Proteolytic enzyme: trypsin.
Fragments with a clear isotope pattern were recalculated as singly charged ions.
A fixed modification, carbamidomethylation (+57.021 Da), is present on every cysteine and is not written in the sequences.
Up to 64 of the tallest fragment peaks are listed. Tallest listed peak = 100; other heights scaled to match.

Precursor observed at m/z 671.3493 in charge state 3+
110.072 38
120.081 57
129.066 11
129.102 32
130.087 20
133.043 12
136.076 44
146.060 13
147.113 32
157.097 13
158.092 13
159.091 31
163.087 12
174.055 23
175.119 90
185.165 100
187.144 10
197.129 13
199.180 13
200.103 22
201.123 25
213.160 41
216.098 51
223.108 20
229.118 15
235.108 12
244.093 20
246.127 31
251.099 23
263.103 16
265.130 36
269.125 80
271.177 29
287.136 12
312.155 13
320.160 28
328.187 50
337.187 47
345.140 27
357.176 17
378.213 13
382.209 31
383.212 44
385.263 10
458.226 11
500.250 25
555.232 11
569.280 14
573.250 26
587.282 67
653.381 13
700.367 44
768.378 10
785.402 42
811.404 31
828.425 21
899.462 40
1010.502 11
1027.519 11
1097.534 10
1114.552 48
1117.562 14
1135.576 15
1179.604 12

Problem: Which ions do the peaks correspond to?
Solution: y1 (147.113); y2 (337.187); y3 (500.250); y4 (587.282); y5 (700.367); y6 (828.425); y7 (899.462); y8 (1027.519); y9 (1114.552); b2 (213.160); b3 (328.187); b7 (785.402); y1-H2O (129.102); y1-NH3 (130.087); y2-NH3 (320.160); y6-NH3 (811.404); y8-NH3 (1010.502); y9-NH3 (1097.534); b7-NH3 (768.378); a2 (185.165); int(QA) (200.103); int(IS) (201.123); int(TN) (216.098); int(DL) (229.118); int(NE) (244.093); int(SQA-H2O) (269.125); int(SQA) (287.136); int(TNE) (345.140); int(NEI) (357.176); int(LTNE) (458.226); imm. Y (136.076); imm. W (159.091)

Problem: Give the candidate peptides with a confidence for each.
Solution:
#1 IVDLTNEISQAQISYW[Trp->Kynurenin]K	90%

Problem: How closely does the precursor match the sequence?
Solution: Since the calculated m/z is 671.3494, the error works out to -0.1 ppm.

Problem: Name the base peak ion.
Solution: The peak at m/z 185.165 is assigned to a2, which represents the first 2 residues (IV), charge 1+, minus CO.

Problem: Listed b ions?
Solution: b2, b3 and b7.

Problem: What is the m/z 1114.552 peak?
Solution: m/z 1114.552 = y9; the last 9 residues (SQAQISYWK), charge 1+.